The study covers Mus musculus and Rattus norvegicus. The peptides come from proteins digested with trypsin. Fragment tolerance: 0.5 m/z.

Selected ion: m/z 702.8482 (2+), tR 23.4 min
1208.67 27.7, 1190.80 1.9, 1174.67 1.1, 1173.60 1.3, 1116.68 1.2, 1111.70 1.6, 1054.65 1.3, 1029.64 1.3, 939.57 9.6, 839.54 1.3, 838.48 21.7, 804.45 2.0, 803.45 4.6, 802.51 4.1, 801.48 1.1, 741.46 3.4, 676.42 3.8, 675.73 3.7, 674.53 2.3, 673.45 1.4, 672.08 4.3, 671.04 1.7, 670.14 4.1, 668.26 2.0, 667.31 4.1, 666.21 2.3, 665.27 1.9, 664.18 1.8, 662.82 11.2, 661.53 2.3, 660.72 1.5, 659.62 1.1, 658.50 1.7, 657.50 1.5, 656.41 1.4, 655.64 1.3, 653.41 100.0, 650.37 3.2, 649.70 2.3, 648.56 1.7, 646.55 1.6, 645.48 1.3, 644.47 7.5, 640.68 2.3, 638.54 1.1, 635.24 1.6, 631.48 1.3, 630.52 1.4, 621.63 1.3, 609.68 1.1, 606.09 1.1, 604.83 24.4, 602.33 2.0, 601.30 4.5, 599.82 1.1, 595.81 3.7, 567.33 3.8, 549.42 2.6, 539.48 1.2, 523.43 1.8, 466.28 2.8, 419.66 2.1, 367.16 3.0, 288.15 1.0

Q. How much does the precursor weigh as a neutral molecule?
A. In daltons, 1403.682, from (m/z − 1.00728) × 2.

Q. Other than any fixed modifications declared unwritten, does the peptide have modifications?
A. No modifications to list.

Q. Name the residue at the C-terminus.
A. That is arginine (R).

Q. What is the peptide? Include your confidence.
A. {"VPPGDTPPGNGSGPR": "99%"}

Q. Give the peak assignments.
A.
ion	m/z
y8	741.46
y9	838.48
y10	939.57
y13	1208.67
y13²⁺	604.83
y14²⁺	653.41
b5	466.28
b6	567.33
b6-H2O	549.42
y9 iso1	839.54

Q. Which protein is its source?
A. Reticulon-4 receptor (Rtn4r, Q99PI8, Mus musculus), residues 363 to 377 (not unique: other genes encoding it, 1).